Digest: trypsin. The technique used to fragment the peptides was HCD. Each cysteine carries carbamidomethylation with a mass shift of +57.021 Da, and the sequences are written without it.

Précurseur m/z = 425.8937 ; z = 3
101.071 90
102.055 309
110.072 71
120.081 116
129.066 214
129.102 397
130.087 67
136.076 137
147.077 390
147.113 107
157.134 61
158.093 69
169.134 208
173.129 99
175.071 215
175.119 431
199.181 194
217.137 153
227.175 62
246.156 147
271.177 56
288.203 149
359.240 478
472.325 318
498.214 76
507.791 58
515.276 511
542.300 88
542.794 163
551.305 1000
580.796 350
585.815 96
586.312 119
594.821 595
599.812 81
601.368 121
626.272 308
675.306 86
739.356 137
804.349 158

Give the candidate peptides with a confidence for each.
{"SSSREQELALR": "confident"}

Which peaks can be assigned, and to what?
551.305 [y9^2], 594.821 [y10^2], 359.240 [y3], 175.119 [y1], 147.077 [a2], 472.325 [y4], 102.055 [immonium E], 175.071 [b2], 542.794 [y9-NH3^2], 804.349 [b7], 288.203 [y2], 601.368 [y5], 586.312 [y10-NH3^2], 585.815 [y10-H2O^2], 101.071 [immonium Q], 542.300 [y9-H2O^2], 675.306 [b6], 158.093 [y1-NH3], 507.791 [y8^2], 271.177 [y2-NH3]